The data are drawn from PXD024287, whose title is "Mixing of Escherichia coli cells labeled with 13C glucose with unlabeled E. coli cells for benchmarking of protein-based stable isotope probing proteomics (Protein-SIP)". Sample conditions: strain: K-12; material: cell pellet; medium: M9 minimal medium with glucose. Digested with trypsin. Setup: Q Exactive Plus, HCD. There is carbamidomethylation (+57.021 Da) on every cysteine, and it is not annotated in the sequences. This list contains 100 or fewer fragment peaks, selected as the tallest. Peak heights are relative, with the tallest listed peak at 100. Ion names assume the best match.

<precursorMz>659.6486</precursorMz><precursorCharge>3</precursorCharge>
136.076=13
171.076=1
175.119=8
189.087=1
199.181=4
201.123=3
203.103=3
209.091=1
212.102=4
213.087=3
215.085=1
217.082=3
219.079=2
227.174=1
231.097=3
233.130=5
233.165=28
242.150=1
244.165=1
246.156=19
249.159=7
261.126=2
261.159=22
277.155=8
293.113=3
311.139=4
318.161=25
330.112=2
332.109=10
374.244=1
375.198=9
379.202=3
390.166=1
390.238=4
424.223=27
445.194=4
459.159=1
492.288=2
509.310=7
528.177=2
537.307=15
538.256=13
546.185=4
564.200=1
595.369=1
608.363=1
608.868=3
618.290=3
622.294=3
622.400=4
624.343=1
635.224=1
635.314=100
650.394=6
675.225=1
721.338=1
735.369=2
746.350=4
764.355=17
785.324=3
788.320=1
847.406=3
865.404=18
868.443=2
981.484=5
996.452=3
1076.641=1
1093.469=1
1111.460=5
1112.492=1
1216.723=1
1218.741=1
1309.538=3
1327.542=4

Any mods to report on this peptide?
No modifications to list.

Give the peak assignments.
635.314 [y5], 233.165 [a2], 424.223 [b3], 318.161 [y5^2], 261.159 [b2], 246.156 [y2], 865.404 [y7], 764.355 [y6], 537.307 [b4], 136.076 [Y immonium], 538.256 [y4], 332.109 [int SED], 375.198 [y3], 277.155 [int YL], 175.119 [y1], 509.310 [a4], 249.159 [int YL-CO], 650.394 [b5], 981.484 [b8], 1327.542 [y11], 311.139 [int FY], 390.238 [int YLI], 199.181 [int LI-CO], 445.194 [int ISED], 622.400 [a5], 746.350 [y6-H2O], 618.290 [y5-NH3], 213.087 [int TE-H2O], 231.097 [int TE], 996.452 [y8], 1309.538 [y11-H2O], 203.103 [int TE-CO], 201.123 [int IS], 217.082 [int SE], 293.113 [int YE], 1093.469 [y9-H2O], 227.174 [int LI], 390.166 [int EPY], 189.087 [int SE-CO]

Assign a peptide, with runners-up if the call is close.
LFYLISEDMTEPYEAR 99%

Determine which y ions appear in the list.
y1, y2, y3, y4, y5, y6, y7, y8 and y11.